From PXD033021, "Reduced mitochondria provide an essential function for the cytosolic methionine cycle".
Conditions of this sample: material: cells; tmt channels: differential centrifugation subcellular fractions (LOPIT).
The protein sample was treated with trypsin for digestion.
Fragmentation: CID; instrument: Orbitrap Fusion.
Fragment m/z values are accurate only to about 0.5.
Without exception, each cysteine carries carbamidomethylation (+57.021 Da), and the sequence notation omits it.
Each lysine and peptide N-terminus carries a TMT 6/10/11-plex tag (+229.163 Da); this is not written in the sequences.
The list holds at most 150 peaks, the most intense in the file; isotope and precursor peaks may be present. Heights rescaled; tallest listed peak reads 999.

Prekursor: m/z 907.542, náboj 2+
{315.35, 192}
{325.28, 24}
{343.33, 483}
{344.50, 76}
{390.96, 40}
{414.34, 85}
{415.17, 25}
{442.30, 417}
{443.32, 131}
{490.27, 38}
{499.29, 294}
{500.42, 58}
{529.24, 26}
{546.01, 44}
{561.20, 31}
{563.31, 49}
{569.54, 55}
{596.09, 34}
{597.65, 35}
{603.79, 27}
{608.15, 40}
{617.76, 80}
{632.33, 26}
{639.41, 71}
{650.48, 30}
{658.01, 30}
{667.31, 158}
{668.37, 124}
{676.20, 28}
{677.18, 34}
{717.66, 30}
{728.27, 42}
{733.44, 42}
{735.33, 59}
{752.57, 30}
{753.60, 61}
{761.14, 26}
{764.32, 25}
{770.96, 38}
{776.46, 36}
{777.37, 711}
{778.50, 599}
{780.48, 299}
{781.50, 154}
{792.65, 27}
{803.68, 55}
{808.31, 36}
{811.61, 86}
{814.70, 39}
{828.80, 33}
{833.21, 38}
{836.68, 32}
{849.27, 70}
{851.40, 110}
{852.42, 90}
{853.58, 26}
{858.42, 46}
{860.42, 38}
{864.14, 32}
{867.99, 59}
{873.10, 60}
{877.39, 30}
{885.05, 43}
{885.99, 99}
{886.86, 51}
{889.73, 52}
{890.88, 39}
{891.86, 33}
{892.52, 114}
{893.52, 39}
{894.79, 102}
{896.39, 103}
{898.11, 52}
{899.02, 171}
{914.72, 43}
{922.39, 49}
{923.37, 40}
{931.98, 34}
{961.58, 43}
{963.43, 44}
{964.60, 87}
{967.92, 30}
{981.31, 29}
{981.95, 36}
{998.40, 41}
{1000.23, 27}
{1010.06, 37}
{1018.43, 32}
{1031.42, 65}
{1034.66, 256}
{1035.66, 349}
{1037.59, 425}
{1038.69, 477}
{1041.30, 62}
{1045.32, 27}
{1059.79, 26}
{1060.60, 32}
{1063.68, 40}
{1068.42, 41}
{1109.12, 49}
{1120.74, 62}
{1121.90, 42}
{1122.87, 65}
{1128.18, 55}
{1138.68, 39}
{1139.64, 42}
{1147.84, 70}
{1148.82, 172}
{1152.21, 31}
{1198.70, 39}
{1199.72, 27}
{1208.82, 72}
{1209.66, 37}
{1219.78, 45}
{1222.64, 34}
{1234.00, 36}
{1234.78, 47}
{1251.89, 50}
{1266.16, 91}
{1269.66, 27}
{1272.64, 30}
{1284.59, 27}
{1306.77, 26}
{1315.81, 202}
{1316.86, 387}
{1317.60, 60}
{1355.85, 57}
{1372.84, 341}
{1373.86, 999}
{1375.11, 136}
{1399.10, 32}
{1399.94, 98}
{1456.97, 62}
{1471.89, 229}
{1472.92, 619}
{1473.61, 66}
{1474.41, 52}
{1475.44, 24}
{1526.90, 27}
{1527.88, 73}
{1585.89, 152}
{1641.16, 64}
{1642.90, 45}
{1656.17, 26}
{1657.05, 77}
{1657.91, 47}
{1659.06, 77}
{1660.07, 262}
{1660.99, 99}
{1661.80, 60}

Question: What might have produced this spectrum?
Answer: LVGPAIAADTLFGALR [very high, 99%]

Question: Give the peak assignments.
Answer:
563.31	y(5)
777.37	y(7)
892.52	y(8)
963.43	y(9)
1034.66	y(10)
1315.81	y(13)
1372.84	y(14)
1471.89	y(15)
343.33	b(1)
442.30	b(2)
499.29	b(3)
667.31	b(5)
780.48	b(6)
851.40	b(7)
1037.59	b(9)
1138.68	b(10)
1526.90	b(14)
1120.74	b(10)-H2O
315.35	a(1)
414.34	a(2)
639.41	a(5)
752.57	a(6)
443.32	b(2) 13C
500.42	b(3) 13C
781.50	b(6) 13C
893.52	y(8) 13C
1121.90	b(10)-H2O 13C

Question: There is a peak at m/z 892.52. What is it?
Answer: The peak at m/z 892.52 belongs to y(8), i.e. the last 8 residues (DTLFGALR), charge 1+.

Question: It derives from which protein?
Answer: HECT E3 ubiquitin ligase (PAPYR_11101, A0ABQ8U8Q8), residues 526 to 541 (other genes whose proteins hold it: 1).

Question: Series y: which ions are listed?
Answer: y5, y7, y8, y9, y10, y13, y14 and y15.

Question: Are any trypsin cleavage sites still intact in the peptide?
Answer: None were missed.